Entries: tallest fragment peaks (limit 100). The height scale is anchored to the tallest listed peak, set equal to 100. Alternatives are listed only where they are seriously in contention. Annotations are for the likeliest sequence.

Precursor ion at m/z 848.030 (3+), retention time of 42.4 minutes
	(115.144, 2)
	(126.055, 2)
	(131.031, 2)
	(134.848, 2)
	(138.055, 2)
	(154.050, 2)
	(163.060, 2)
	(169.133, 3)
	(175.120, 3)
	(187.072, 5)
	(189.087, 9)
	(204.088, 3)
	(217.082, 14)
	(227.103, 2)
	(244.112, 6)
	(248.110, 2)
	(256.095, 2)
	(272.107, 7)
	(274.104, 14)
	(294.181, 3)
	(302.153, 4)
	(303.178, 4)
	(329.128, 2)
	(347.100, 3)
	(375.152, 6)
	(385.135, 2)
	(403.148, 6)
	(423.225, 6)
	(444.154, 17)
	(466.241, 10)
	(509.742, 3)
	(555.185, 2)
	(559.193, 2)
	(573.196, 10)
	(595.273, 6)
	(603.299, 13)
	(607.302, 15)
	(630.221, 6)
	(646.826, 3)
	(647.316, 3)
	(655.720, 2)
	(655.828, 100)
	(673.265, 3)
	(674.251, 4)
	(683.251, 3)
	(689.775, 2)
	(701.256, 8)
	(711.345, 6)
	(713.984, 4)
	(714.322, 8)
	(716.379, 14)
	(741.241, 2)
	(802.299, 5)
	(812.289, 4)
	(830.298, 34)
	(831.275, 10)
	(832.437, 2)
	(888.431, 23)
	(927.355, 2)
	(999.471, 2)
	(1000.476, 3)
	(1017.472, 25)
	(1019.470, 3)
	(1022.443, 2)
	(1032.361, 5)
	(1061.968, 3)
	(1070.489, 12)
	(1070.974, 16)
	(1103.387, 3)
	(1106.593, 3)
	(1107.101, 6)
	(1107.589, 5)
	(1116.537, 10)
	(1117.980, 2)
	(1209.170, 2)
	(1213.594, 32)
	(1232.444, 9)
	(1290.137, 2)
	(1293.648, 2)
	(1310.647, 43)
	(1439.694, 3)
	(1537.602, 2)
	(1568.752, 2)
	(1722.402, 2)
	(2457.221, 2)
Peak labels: 175.120 y1 +R, 303.178 y2 +Q, 466.241 y3 +Y, 603.299 y4 +H, 302.153 y4^2+, 716.379 y5 +I, 888.431 y7 +GD, 1017.472 y8 +E, 1116.537 y9 +V, 1213.594 y10 +P, 607.302 y10^2+, 1310.647 y11 +P, 655.828 y11^2+, 1439.694 y12 +E, 1070.489 y19^2+, 217.082 b2 +SE, 274.104 b3 +G, 403.148 b4 +E, 674.251 b6 +PC[Propionamide], 1032.361 b10, 1103.387 b11 +A, 1232.444 b12 +E, 999.471 y8-18, 1293.648 y11-17, 646.826 y11-18^2+, 647.316 y11-17^2+, 711.345 y12-18^2+, 1061.968 y19-17^2+, 256.095 b3-18, 385.135 b4-18, 189.087 a2, 375.152 a4, 187.072 internal-EG, 227.103 internal-EP, 244.112 internal-PC[Propionamide]-28, 272.107 internal-PC[Propionamide], 294.181 internal-PPV, 329.128 internal-PC[Propionamide]G, 347.100 internal-C[Propionamide]GD, 423.225 internal-EPPV, 444.154 internal-PC[Propionamide]GD, 573.196 internal-PC[Propionamide]GDE, 595.273 internal-PPVEGD, 630.221 internal-PC[Propionamide]GDEG, 1000.476 y8-18 iso1
Rank 1: SEGEPC[Propionamide]GDEGAEPPVEGDIHYQR
Confidence in the match: 0.70
Alternatives: anything else (confidence 0.30)

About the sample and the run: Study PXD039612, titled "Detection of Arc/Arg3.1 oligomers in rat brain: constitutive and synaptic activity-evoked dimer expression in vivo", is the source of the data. Sample: Rattus norvegicus. Proteins were proteolysed with trypsin. MS/MS on Orbitrap Exploris 480, fragmentation by HCD.